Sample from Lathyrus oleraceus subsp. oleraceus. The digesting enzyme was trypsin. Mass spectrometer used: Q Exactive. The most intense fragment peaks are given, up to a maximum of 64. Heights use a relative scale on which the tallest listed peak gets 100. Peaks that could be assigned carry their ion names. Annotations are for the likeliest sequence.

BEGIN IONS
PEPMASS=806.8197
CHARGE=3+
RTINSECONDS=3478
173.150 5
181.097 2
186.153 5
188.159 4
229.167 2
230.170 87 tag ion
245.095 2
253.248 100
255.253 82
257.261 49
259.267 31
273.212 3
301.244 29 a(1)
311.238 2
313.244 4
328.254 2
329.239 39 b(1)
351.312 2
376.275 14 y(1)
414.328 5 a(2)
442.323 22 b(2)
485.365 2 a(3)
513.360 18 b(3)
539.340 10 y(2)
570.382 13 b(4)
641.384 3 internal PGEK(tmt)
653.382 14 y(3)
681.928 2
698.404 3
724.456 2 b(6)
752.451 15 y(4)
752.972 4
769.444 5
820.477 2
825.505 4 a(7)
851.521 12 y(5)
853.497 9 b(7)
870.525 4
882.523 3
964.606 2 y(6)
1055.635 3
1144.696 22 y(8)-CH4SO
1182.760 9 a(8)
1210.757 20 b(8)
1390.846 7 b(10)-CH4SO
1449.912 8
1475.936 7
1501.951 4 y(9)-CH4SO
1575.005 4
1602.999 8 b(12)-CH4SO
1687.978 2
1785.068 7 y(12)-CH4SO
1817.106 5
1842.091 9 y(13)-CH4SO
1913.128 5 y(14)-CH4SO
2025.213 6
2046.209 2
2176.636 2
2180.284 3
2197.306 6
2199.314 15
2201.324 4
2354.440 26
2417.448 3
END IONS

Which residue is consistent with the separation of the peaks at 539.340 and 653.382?
A difference of 114.042 is observed; it matches asparagine (N), residue mass 114.043.

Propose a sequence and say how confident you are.
(tmt)-VIAGPGEK(tmt)PM(ox)IVVNYK(tmt)
How sure: very high, 99%

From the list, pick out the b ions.
b1, b2, b3, b4, b6, b7 and b8.

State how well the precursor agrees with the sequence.
Theory gives m/z 806.8181; the error is then +2.0 ppm.

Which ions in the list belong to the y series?
y1, y2, y3, y4, y5 and y6.

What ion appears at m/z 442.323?
At m/z 442.323: b(2), corresponding to the first 2 residues (VI), charge 1+.